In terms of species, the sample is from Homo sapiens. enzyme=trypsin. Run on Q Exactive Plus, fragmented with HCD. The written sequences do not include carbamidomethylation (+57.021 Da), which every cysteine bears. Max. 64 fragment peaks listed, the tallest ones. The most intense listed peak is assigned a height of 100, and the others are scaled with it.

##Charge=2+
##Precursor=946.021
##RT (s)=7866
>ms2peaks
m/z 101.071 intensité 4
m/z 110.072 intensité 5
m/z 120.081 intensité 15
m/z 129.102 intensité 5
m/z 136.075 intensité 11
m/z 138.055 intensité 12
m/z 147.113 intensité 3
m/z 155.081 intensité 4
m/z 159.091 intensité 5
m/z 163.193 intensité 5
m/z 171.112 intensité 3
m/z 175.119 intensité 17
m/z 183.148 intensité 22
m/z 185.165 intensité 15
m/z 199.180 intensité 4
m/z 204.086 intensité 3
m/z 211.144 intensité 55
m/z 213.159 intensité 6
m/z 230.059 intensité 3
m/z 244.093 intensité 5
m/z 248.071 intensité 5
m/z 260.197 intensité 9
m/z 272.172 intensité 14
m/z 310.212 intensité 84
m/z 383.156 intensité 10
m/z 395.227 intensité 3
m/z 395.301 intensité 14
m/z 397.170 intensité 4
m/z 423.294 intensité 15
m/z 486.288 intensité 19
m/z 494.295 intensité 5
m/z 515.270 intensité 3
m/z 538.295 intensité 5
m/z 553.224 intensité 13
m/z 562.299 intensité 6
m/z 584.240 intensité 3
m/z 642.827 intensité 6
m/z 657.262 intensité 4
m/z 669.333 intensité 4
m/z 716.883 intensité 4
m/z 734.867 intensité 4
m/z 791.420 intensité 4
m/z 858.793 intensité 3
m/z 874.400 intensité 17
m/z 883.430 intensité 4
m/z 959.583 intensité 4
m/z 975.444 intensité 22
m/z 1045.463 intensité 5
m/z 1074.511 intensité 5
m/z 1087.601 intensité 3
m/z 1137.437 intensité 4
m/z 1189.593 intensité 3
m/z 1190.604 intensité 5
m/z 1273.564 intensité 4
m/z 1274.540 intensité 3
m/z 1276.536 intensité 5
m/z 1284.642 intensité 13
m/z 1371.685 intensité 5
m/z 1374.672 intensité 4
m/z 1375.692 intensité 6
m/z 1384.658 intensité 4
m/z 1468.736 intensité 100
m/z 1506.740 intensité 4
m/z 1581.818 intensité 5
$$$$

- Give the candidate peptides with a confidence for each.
  PLVLPSPLVTPGSNSQER
Probability correct: 0.99

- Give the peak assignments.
  175.119 is y1+, 874.400 is y8+, 975.444 is y9+, 1074.511 is y10+, 1284.642 is y12+, 642.827 is y12++, 1371.685 is y13+, 1468.736 is y14+, 734.867 is y14++, 1581.818 is y15+, 791.420 is y15++, 211.144 is b2+, 310.212 is b3+, 423.294 is b4+, 183.148 is a2+, 395.301 is a4+, 155.081 is internal-PG, 185.165 is internal-LV-CO, 213.159 is internal-LV, 395.227 is internal-LPSP, 494.295 is internal-PSPLV, 101.071 is imm(Q)

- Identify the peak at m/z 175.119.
  Assignment for m/z 175.119: y1+, i.e. the last residue (R), charge 1+.

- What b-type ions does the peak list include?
  b2, b3 and b4.